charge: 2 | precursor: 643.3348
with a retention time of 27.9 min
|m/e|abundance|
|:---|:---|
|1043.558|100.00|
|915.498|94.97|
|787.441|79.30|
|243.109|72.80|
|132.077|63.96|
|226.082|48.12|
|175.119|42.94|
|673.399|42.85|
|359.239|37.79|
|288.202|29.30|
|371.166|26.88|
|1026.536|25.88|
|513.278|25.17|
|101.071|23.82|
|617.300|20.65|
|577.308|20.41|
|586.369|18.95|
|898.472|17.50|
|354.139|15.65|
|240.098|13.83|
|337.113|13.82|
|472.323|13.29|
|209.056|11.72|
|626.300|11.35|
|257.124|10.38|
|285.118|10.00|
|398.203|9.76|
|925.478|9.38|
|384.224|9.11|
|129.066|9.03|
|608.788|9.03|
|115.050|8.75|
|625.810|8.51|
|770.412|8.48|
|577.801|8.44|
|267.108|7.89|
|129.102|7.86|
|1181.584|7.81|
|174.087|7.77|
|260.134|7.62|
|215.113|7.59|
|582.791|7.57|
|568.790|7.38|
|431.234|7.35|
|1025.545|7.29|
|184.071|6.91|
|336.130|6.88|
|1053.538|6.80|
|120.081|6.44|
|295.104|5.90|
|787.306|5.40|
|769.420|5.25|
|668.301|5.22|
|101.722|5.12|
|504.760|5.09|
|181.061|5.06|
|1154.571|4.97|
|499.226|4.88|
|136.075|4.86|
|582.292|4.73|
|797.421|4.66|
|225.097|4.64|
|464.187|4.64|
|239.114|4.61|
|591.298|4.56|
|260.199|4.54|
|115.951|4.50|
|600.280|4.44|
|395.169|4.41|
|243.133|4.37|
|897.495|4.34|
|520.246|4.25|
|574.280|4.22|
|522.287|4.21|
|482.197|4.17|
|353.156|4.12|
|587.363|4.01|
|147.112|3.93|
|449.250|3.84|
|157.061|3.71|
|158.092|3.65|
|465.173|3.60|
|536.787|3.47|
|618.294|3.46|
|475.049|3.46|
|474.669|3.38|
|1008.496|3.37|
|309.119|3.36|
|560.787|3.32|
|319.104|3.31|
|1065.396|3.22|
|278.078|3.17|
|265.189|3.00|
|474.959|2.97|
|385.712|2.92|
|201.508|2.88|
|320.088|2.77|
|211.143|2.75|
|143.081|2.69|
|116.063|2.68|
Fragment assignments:
175.119 y1 +R
288.202 y2 +L
359.239 y3 +A
472.323 y4 +L
586.369 y5 +N
673.399 y6 +S
787.441 y7 +N
915.498 y8 +Q
1043.558 y9 +Q
522.287 y9^2+
243.109 b2 +NQ
371.166 b3 +Q
499.226 b4 +Q
158.092 y1-NH3
770.412 y7-NH3
385.712 y7-NH3^2+
897.495 y8-H2O
898.472 y8-NH3
449.250 y8-H2O^2+
1025.545 y9-H2O
1026.536 y9-NH3
513.278 y9-H2O^2+
577.308 y10-H2O^2+
577.801 y10-NH3^2+
225.097 b2-H2O
226.082 b2-NH3
353.156 b3-H2O
354.139 b3-NH3
482.197 b4-NH3
215.113 a2
257.124 QQ internal
101.071 imm. Q
Best match: NQQQNSNLALR
Posterior probability: 0.99
Next best: nothing close
Mods: none | Elemental formula: C51H88N20O19 | Monoisotopic mass: 1284.6535 Da | Error: +1.2 ppm | Bond coverage: 9 of 10 | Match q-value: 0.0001 | Observed mass: 1284.655 Da | Residues whose order the peaks leave open: N1-Q2

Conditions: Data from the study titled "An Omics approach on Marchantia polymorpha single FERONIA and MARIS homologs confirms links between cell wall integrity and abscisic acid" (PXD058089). Species: Marchantia polymorpha. Digestion protease: trypsin. Setup: Q Exactive Plus, HCD.